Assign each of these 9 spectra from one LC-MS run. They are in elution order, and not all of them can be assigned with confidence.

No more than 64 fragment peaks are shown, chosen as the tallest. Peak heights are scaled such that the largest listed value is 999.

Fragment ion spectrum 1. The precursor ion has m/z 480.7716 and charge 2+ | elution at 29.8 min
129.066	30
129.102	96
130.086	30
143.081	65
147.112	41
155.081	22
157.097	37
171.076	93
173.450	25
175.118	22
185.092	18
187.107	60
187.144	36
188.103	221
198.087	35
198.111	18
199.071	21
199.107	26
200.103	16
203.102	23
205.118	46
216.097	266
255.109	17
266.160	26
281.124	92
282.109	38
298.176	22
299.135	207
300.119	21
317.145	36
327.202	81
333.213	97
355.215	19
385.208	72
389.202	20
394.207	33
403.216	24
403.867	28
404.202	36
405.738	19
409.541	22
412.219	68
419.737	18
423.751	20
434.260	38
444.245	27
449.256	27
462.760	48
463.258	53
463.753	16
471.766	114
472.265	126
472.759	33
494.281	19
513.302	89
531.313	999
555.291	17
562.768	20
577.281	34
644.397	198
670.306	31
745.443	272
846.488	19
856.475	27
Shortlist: no peptide assigned

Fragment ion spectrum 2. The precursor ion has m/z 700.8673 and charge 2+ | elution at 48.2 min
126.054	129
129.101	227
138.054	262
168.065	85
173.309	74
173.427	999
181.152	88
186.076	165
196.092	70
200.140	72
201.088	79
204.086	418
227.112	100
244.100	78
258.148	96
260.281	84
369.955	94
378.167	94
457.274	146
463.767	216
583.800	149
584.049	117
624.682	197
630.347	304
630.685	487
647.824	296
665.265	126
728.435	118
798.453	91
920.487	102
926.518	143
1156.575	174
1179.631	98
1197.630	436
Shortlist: unknown

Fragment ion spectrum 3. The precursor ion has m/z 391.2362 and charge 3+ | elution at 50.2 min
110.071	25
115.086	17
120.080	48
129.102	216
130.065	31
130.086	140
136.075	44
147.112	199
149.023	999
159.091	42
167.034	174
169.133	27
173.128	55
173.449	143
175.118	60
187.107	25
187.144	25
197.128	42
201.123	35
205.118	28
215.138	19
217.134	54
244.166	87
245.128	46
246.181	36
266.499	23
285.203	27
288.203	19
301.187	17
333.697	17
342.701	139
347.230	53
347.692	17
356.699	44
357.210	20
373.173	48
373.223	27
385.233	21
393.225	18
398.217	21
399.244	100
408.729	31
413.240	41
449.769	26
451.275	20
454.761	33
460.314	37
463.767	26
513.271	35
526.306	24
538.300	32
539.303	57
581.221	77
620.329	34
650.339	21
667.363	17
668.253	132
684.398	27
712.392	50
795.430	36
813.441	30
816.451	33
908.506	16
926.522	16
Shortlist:
* DKLVVEEIVK | 0.45
Fragment ions:
ion	m/z
y_1	147.112
y_2	246.181
b_3	357.210
b_6	684.398
b_6^2	342.701
b_7	813.441
b_8	926.522
b_8^2	463.767
y_1-H2O	129.102
y_1-NH3	130.086
y_7-H2O^2	399.244
b_6-NH3	667.363
b_6-H2O^2	333.697
b_7-H2O	795.430
b_7-H2O^2	398.217
b_8-H2O	908.506
b_8-H2O^2	454.761
precursor-H2O^3	385.233

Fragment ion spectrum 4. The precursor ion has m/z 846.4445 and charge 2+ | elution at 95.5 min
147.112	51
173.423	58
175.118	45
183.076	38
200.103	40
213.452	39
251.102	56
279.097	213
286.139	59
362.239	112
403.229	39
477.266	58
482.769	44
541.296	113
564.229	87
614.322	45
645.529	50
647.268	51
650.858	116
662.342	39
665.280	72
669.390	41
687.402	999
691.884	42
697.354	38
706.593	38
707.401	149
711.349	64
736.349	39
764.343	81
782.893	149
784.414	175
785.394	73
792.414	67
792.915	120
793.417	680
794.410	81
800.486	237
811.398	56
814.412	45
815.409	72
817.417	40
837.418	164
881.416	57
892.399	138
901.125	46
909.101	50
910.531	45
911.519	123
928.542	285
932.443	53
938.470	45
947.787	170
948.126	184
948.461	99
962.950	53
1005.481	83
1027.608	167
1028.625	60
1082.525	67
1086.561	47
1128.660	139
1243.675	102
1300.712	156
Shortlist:
* YDLGDTVQIPLDSKK | 0.99
Precursor mass error: -2.0 ppm
Bonds covered: 11 of 14
Species: Enterocloster hominis
Fragment ions:
ion	m/z
y_1	147.112
y_3	362.239
y_4	477.266
y_6	687.402
y_7	800.486
y_8	928.542
y_9	1027.608
y_10	1128.660
y_11	1243.675
y_12	1300.712
y_12^2	650.858
y_13^2	707.401
b_2	279.097
b_5	564.229
b_6	665.280
b_7	764.343
b_8	892.399
b_9	1005.481
y_6-H2O	669.390
y_8-H2O	910.531
y_8-NH3	911.519
b_6-H2O	647.268
a_2	251.102
a_7	736.349
int(DLG)	286.139
int(PLDSK)	541.296

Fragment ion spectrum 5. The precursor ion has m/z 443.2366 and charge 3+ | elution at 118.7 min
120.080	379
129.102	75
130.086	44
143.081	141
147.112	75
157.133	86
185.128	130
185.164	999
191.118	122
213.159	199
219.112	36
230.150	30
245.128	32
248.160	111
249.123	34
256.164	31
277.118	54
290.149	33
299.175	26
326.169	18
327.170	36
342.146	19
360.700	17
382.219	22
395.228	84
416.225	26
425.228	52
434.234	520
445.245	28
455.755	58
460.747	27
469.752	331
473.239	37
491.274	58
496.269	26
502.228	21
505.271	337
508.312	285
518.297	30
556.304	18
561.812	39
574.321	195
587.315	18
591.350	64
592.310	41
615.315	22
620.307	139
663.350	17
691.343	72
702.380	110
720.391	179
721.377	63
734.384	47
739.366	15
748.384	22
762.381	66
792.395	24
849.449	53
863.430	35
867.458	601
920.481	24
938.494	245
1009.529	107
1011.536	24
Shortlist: unassigned

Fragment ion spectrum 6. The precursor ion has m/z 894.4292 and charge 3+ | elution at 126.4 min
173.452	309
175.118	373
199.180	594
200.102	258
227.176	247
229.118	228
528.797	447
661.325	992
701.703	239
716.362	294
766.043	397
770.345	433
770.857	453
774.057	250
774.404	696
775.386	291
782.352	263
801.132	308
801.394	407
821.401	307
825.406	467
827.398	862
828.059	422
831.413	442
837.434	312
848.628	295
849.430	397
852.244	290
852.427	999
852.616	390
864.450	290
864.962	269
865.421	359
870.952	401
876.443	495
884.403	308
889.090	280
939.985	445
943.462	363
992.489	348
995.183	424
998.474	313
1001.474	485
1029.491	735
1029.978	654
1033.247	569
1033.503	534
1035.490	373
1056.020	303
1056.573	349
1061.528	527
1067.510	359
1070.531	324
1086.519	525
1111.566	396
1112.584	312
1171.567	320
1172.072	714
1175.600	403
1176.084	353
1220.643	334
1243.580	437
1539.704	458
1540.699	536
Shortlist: unassigned

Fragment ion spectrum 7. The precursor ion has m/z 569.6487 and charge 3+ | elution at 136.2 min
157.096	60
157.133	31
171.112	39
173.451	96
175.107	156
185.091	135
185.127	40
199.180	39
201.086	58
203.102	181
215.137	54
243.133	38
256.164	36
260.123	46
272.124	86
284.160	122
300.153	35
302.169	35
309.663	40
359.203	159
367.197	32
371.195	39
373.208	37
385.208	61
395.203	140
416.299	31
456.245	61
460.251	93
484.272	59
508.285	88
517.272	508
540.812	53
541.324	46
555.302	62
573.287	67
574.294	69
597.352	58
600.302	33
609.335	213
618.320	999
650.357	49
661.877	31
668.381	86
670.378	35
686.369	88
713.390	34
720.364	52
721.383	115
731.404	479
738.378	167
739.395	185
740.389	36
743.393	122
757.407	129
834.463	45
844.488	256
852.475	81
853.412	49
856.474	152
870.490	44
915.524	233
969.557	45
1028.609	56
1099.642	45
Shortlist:
* DSEKLLGILETIGYR | 0.99
Precursor mass error: -0.5 ppm
Bonds covered: 8 of 14
Species: Enterocloster hominis
Fragment ions:
ion	m/z
y_3	395.203
y_4	508.285
y_5	609.335
y_6	738.378
b_5	573.287
b_6	686.369
b_7	743.393
b_8	856.474
b_9	969.557
y_6-H2O	720.364

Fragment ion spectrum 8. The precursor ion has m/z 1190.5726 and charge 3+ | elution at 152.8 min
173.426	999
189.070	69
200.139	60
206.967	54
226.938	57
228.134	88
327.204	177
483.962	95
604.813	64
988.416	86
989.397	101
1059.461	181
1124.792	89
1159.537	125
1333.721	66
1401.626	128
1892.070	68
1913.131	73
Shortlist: unidentified

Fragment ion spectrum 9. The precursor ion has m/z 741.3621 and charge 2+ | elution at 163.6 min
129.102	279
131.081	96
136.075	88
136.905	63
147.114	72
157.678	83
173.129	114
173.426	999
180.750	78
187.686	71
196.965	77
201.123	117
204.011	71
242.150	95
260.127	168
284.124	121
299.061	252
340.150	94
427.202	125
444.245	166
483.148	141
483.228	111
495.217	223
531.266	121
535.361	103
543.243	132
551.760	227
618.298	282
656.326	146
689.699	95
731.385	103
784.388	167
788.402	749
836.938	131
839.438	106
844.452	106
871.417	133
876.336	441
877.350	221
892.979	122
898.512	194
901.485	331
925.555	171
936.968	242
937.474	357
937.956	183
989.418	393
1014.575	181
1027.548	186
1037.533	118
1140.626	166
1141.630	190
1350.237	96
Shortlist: no reliable match

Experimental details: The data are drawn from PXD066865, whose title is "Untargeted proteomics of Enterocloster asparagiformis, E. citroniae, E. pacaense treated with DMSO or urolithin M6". Study of urolithin metabolism by gut Enterocloster species. Cultures of E. asparagiformis, E. citroniae and E. pacaense were treated with urolithin M6 or DMSO vehicle, and untargeted proteomics was used to find proteins induced by the urolithin, leading to a 10-hydroxy urolithin dehydroxylase operon (uxd). Anaerobic cultures treated 4 h with 50 µM urolithin M6 or DMSO; cells pelleted, PBS-washed, sonicated in Tris/NaCl lysis buffer with protease inhibitors; soluble proteins analysed by untargeted LC-MS/MS on an Orbitrap Fusion. Experimental condition: material: cell lysate; treatment: vehicle (DMSO); time: 4 h. The proteins underwent trypsin digestion. Instrument for these spectra: Orbitrap Fusion.